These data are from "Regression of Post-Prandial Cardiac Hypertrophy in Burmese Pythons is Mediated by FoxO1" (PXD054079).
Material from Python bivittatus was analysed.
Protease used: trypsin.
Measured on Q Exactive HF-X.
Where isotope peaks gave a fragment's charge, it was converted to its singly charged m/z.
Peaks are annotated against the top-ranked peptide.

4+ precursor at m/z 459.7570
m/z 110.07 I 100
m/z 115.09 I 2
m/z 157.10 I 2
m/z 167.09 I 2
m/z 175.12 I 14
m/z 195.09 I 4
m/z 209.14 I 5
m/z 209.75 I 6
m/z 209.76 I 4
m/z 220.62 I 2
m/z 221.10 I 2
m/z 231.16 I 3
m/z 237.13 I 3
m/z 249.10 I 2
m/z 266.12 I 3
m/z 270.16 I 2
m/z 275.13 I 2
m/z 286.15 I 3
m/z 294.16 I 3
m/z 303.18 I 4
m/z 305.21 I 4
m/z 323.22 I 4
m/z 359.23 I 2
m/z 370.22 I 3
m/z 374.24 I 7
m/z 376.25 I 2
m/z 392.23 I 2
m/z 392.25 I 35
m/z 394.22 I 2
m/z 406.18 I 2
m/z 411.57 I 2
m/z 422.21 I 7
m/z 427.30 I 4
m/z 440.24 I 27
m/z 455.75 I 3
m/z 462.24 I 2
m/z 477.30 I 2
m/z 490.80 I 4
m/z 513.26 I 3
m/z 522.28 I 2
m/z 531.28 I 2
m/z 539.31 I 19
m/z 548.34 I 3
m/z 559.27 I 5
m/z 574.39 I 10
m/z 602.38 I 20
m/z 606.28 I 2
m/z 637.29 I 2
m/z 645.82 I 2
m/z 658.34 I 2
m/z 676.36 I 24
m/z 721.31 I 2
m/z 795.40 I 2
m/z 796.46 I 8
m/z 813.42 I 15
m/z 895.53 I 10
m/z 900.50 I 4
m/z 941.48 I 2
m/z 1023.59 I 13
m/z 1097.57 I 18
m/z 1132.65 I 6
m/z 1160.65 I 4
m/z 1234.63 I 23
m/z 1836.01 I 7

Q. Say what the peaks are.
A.
- y1, 175.12
- y2, 303.18
- y3, 440.24
- y3++, 220.62
- y4, 539.31
- y4++, 270.16
- y5, 676.36
- y6, 813.42
- y7, 941.48
- y9, 1097.57
- y10, 1234.63
- b1, 392.25
- b3, 602.38
- b4++, 370.22
- b5, 796.46
- b6, 895.53
- b7, 1023.59
- b8, 1160.65
- y2-NH3, 286.15
- y4-NH3, 522.28
- a3, 574.39
- a8, 1132.65
- p, 1836.01
- internal GV, 157.10
- internal HG-CO, 167.09
- internal HG, 195.09
- internal HV-CO, 209.14
- internal HV, 237.13
- internal QH, 266.12
- internal HH, 275.13
- internal HGV, 294.16
- internal HGVQ, 422.21
- imm(H), 110.07
- tag ion, 305.21

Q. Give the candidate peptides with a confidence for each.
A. [+304.2071]-SPLHGVQHHVHQR, confident

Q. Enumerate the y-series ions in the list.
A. y1, y2, y3, y4, y5, y6, y7, y9 and y10.

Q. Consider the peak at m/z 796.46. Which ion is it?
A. m/z 796.46 represents b5, namely the first 5 residues (SPLHG), charge 1+.